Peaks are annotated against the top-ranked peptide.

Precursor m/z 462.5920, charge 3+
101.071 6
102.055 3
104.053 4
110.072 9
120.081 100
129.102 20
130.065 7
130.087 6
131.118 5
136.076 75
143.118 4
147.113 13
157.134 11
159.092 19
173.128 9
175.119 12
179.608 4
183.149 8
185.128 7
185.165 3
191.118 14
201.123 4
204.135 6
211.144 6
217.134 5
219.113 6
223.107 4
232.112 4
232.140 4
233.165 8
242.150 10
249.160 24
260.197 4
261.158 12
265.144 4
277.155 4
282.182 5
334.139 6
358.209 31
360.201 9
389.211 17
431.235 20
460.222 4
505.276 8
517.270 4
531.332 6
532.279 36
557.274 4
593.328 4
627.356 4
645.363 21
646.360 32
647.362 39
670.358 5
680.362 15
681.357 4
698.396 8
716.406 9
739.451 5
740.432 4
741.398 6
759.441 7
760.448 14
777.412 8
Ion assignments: y1 at 175.119; y2 at 232.140; y3 at 360.201; y4 at 431.235; y5 at 532.279; y6 at 645.363; y7 at 716.406; b2 at 242.150; b4 at 460.222; b5 at 557.274; b6 at 670.358; b7 at 741.398; y6-H2O at 627.356; y7-H2O at 698.396; internal PLA at 282.182; immonium Q at 101.071; immonium M at 104.053
Match: LQMSPLALTAQGR (0.99)
Modified residues: none | Chemical formula: C59H104N18O18S | Theoretical neutral mass: 1384.7497 Da | Precursor error: +3.2 ppm

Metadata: Origin (species): Maribacter sp. MAR_2009_72. Conditions of this sample: strain: MAR_2009_72 (DSM 29384); material: cells; medium: HaHa_100V with 0.3 g/L casamino acids; treatment: galactose; dose: 2 g/L; time: harvest at OD600 0.25. Protease used: trypsin. The peptide ions were fragmented by HCD; the mass spectrometer was Q Exactive HF.